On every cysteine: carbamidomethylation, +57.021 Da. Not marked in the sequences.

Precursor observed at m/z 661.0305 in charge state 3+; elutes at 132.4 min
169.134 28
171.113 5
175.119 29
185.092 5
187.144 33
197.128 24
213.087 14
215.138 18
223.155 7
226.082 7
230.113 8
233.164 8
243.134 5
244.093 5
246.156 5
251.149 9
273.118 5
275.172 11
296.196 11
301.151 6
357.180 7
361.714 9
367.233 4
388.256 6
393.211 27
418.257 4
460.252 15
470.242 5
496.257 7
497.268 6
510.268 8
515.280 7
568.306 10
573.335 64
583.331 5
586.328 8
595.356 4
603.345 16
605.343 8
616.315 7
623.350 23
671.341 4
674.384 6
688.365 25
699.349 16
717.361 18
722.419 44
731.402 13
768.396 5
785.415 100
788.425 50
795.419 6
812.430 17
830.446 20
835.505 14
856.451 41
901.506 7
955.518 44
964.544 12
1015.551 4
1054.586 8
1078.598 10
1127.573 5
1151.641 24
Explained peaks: 175.12 [y1], 460.25 [y4], 573.34 [y5], 688.37 [y6], 785.42 [y7], 393.21 [y7++], 856.45 [y8], 955.52 [y9], 1054.59 [y10], 1151.64 [y11], 215.14 [b2], 515.28 [b5], 586.33 [b6], 717.36 [b7], 830.45 [b8], 273.12 [y2-NH3], 671.34 [y6-NH3], 768.40 [y7-NH3], 197.13 [b2-H2O], 497.27 [b5-H2O], 568.31 [b6-H2O], 699.35 [b7-H2O], 812.43 [b8-H2O], 187.14 [a2], 171.11 [internal-VA], 185.09 [internal-PD-CO], 213.09 [internal-PD], 230.11 [internal-TQ], 296.20 [internal-PVV], 301.15 [internal-TQA], 367.23 [internal-PVVA]
Leading candidate: TLTQAAMLPVVAPDLGIDR - very high
Molecular formula: C87H149N23O27S
Bonds covered: 13 of 18
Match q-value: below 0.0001
Protein match: 3-dehydroquinate synthase (aroB, Q1LI88)
Residues: 295-313
Protein's organism: Cupriavidus metallidurans
Residues whose order the peaks leave open: T1-L2, T3-A5, G16-D18
Likely interfering peptide: HLGTTIVIENLGGAGGTIGAK, 3+, precursor 660.37. Ions: 251.15 [b2], 275.17 [y3], 388.26 [y4], 510.27 [b5], 603.35 [y7], 623.35 [b6], 674.38 [y8], 722.42 [b7], 731.40 [y9], 788.43 [y10], 835.51 [b8], 901.51 [y11], 964.54 [b9], 1015.55 [y12]

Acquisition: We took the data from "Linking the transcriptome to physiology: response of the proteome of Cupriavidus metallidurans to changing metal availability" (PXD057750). The sample was taken from Cupriavidus metallidurans CH34. Sample conditions: medium: Tris-buffered mineral salt medium with sodium gluconate. Cleavage enzyme: trypsin. The measurements used Orbitrap Exploris 480 as the mass spectrometer and HCD for fragmentation.